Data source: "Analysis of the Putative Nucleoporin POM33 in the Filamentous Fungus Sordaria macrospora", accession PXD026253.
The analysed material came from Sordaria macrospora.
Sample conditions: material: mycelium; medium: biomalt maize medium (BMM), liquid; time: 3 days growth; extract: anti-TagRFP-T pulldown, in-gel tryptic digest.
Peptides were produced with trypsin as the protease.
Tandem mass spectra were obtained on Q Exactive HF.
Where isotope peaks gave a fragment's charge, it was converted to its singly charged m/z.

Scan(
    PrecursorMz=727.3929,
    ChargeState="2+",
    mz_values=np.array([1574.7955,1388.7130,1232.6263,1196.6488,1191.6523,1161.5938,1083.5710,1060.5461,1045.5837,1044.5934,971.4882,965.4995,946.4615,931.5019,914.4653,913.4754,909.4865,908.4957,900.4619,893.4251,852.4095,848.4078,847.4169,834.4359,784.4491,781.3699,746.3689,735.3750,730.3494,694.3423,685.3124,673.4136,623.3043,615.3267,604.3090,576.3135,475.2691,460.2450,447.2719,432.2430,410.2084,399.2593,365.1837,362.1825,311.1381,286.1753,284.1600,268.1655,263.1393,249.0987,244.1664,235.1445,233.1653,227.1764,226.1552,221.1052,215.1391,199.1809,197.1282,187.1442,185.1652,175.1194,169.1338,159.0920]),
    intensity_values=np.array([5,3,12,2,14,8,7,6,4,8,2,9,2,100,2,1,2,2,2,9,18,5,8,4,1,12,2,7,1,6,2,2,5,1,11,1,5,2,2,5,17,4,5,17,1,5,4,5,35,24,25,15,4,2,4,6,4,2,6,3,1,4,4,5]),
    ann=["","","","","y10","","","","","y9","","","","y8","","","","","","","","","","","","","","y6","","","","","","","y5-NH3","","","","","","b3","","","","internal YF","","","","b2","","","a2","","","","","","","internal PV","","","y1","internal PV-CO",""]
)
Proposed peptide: VYFLPVNAEFVR (0.99)
Modifications: none
Cleavages seen: 5 of 11
Protein's organism: Sordaria macrospora
Observed mass: 1452.771 Da
Residues the ladder does not order: V1-Y2, P5-V6, N7-V11